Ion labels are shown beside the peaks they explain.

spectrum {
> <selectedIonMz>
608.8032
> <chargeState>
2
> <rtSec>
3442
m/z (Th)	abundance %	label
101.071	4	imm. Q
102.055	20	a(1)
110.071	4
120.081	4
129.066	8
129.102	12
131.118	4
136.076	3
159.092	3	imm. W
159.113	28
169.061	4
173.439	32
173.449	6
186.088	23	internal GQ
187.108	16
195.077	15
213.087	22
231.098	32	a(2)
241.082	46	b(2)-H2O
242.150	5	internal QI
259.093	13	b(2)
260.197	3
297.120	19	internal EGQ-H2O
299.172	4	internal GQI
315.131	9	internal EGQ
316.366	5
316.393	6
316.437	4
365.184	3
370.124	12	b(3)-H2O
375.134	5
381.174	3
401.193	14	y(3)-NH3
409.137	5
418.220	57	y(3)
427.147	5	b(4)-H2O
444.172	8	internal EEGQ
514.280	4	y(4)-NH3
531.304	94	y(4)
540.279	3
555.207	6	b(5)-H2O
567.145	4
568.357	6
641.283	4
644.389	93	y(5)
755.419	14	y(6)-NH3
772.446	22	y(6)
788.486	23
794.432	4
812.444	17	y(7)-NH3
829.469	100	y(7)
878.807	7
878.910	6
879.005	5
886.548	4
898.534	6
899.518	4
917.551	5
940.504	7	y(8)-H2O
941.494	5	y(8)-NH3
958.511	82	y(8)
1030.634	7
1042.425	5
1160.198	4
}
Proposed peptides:
#1 EEEGQIIRGW: 99%
Mods: none
Elemental formula: C53H81N15O18
Calculated mass: 1215.5884 Da
Matched intensity: 71%
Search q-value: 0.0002
From protein: Ubiquitin carboxyl-terminal hydrolase 32 (USP32, Q8NFA0)
Precursor neutral mass: 1215.592 Da
Order not fixed by the main ion series: R8-W10

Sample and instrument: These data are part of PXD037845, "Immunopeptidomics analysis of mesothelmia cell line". This sample is of Homo sapiens origin. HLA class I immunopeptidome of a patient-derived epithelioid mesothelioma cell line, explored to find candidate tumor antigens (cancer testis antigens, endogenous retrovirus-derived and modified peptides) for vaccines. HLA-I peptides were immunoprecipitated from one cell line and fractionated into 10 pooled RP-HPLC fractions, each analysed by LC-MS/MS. Prep note: protease digestion skipped. Measurements were performed with Orbitrap Fusion as the instrument.